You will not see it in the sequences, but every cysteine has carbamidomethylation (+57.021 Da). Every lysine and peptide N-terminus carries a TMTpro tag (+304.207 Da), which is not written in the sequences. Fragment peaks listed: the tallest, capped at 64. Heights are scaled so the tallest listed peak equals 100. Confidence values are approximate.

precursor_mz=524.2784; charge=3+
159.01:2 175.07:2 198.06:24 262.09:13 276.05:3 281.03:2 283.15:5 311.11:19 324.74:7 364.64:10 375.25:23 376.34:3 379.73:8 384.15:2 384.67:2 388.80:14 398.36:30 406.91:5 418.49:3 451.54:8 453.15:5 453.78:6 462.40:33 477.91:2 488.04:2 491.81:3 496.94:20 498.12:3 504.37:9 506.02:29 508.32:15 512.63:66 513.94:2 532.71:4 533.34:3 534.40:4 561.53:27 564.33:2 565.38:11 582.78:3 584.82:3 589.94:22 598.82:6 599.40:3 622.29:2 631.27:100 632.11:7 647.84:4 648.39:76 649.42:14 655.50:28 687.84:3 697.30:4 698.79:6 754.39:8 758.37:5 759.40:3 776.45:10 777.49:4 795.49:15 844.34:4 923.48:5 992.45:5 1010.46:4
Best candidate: LDDFQSWLSR
Match confidence: 99%
Modified residues: only the fixed ones; Calculated monoisotopic mass: 1569.8112 Da; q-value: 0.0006; From protein: Spectrin beta chain, non-erythrocytic 1 (Sptbn1, Q62261); Position in protein: 1071-1080; Protein's organism: Mus musculus; Specificity: one end was not made by the enzyme; Residues the ladder does not order: L1-D2, D3-F4, Q5-S6
Annotation:
y(5) or b(3) 648.39
y(7)++ or b(5)++ 462.40
b(4)++ 398.36
b(6)++ 506.02
b(8)++ 655.50
y(4) 561.53
y(3) 375.25
b(7)-H2O++ 589.94
b(6)-H2O++ 496.94
b(4) 795.49
y(6)++ 388.80
y(2) 262.09
y(6) 776.45
y(6)-H2O++ 379.73
b(7)++ 598.82
b(6) 1010.46
y(3) M+1 376.34
b(2) 533.34
y(1) 175.07

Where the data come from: The biological source of the sample is Mus musculus. The sample: material: retina; mixed conditions: nine mouse strains at 4, 12 and 18 months, both sexes, plus pooled carrier channel. Enzyme used for proteolysis: trypsin. Note that the data were acquired on Orbitrap Eclipse with CID fragmentation. Low-resolution MS/MS; allow 0.5 m/z on fragment masses.